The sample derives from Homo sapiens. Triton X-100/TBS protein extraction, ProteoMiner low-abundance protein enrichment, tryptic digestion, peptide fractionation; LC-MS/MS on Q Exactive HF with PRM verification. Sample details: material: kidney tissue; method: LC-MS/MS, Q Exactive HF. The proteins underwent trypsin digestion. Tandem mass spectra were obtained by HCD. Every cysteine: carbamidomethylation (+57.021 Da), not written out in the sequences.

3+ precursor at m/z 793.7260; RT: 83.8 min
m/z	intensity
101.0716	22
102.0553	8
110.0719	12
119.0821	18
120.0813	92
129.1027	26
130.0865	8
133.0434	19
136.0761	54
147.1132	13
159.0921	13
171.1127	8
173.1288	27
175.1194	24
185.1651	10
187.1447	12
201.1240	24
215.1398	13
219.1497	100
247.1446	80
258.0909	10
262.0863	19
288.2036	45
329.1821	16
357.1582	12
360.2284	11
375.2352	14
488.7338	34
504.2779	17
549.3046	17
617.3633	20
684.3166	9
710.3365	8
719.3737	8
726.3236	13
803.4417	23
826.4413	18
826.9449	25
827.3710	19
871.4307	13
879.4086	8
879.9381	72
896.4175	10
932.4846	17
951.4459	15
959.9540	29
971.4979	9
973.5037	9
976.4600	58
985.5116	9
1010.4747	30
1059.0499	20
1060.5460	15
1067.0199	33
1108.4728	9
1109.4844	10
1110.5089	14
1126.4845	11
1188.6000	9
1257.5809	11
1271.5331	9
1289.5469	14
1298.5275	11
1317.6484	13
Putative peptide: FVLTCPSEKEQQEWLESLR
How sure: very high
Not ruled out: none
PTMs: only the fixed ones
Elemental formula: C105H163N27O34S
Calculated mass: 2378.1576 Da
Backbone bonds with an ion: 14 of 18
Taxon: Homo sapiens
Neutral mass: 2378.156 Da
Order not fixed by the main ion series: F1-V2, P6-K9
What each peak is: 101.0716 [immonium Q], 102.0553 [immonium E], 120.0813 [immonium F], 133.0434 [immonium C(cam)], 159.0921 [immonium W], 173.1288 [int SL-CO], 175.1194 [y1], 187.1447 [int LT-CO], 201.1240 [int SL], 215.1398 [int LT], 219.1497 [a2], 247.1446 [b2], 258.0909 [int CP], 262.0863 [int TC], 288.2036 [y2], 360.2284 [b3], 375.2352 [y3], 504.2779 [y4], 617.3633 [y5], 803.4417 [y6], 871.4307 [y14-NH3++], 879.9381 [y14++], 932.4846 [y7], 951.4459 [y15-NH3++], 959.9540 [y15++], 1010.4747 [y16++], 1060.5460 [y8], 1067.0199 [y17++], 1188.6000 [y9], 1317.6484 [y10]